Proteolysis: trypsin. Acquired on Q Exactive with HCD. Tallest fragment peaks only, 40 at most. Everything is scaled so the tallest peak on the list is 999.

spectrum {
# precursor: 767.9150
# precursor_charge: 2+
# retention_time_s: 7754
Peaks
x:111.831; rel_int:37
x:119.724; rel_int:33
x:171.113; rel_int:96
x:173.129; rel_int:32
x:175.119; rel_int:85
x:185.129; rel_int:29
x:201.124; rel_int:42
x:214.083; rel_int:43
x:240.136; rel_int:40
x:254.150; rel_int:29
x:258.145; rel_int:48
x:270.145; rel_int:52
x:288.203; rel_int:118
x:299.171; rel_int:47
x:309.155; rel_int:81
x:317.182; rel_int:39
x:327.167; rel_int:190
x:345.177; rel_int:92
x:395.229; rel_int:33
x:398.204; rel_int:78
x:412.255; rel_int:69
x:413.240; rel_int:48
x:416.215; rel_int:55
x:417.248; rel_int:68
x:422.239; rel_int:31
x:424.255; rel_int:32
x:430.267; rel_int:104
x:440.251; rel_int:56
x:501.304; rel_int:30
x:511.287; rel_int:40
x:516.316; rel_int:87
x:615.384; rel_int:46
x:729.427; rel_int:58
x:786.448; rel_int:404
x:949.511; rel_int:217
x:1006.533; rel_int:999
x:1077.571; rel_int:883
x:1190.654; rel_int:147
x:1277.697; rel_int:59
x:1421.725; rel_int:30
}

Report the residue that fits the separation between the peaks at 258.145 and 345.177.
Subtraction gives 87.032, which matches the residue mass of serine (S) (87.032).

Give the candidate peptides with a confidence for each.
LGSSLAGYGNVVELR
Assignment confidence: 0.99
Not ruled out: -

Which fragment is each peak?
171.113	b2+
173.129	int. SL-CO
175.119	y1+
185.129	int. LA
201.124	int. SL
240.136	b3-H2O+
258.145	b3+
288.203	y2+
317.182	a4+
327.167	b4-H2O+
345.177	b4+
417.248	y3+
440.251	b5-H2O+
511.287	b6-H2O+
516.316	y4+
615.384	y5+
729.427	y6+
786.448	y7+
949.511	y8+
1006.533	y9+
1077.571	y10+
1190.654	y11+
1277.697	y12+

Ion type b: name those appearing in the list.
b2, b3 and b4.